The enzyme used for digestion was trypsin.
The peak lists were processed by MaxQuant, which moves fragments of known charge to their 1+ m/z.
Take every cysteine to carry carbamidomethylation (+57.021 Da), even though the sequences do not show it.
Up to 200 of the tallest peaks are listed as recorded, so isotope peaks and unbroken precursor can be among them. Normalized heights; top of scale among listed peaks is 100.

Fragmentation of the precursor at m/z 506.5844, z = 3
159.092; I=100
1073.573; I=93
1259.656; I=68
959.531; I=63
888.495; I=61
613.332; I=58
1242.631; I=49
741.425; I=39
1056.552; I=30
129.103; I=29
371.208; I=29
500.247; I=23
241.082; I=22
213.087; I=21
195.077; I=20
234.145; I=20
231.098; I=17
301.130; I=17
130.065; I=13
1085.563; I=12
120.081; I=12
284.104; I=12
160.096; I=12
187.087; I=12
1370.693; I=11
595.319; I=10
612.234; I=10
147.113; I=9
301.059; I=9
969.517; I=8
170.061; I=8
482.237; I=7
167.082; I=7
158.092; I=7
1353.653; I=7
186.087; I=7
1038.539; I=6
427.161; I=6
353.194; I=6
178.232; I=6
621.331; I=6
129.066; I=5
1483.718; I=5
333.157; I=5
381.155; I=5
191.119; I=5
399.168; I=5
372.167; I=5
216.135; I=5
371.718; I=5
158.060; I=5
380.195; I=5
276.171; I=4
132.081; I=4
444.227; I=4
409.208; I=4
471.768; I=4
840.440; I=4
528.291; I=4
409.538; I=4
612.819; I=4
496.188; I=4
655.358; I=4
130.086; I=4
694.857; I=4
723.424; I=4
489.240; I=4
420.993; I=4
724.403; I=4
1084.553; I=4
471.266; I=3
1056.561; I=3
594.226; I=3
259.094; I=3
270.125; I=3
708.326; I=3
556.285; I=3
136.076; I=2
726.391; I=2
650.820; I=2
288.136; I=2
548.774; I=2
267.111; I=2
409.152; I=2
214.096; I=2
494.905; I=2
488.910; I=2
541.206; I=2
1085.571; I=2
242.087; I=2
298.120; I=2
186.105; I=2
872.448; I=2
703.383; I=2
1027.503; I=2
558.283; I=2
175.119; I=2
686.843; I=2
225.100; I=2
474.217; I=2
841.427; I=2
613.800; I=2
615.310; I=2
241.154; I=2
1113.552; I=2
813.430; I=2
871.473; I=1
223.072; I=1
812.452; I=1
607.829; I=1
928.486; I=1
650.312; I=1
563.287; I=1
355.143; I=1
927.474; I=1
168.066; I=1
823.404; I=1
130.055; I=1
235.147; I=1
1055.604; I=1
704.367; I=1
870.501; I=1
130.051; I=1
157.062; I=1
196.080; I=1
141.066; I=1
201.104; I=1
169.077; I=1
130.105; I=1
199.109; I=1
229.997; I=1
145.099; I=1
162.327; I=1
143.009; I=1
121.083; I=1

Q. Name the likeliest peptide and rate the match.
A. EEWNAFKLEHSK (99%)

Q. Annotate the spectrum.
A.
- 147.113: y1
- 234.145: y2
- 371.208: y3
- 186.105: y3^2+
- 500.247: y4
- 613.332: y5
- 741.425: y6
- 888.495: y7
- 959.531: y8
- 1073.573: y9
- 1259.656: y10
- 694.857: y11^2+
- 259.094: b2
- 129.103: y1-H2O
- 130.086: y1-NH3
- 216.135: y2-H2O
- 353.194: y3-H2O
- 482.237: y4-H2O
- 595.319: y5-H2O
- 723.424: y6-H2O
- 724.403: y6-NH3
- 871.473: y7-NH3
- 471.266: y8-H2O^2+
- 1056.552: y9-NH3
- 528.291: y9-H2O^2+
- 1242.631: y10-NH3
- 621.331: y10-H2O^2+
- 1370.693: y11-H2O
- 241.082: b2-H2O
- 427.161: b3-H2O
- 541.206: b4-H2O
- 612.234: b5-H2O
- 231.098: a2
- 158.092: internal-NA-CO
- 186.087: internal-NA
- 225.100: internal-HS
- 267.111: internal-EH
- 276.171: internal-FK
- 301.130: internal-WN
- 333.157: internal-NAF
- 372.167: internal-WNA
- 380.195: internal-LEH
- 120.081: immonium F
- 159.092: immonium W
- 121.083: immonium F M+1
- 160.096: immonium W M+1
- 235.147: y2 M+1
- 242.087: b2-H2O M+1

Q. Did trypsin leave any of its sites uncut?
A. Yes, 1; the enzyme did not cut after K7.

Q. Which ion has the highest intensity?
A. That peak, m/z 159.092, is immonium W: the immonium ion of tryptophan.

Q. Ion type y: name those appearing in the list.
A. y1, y2, y3, y4, y5, y6, y7, y8, y9, y10 and y11.

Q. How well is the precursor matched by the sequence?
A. The calculated m/z equals 506.5843; accordingly, the error equals +0.2 ppm.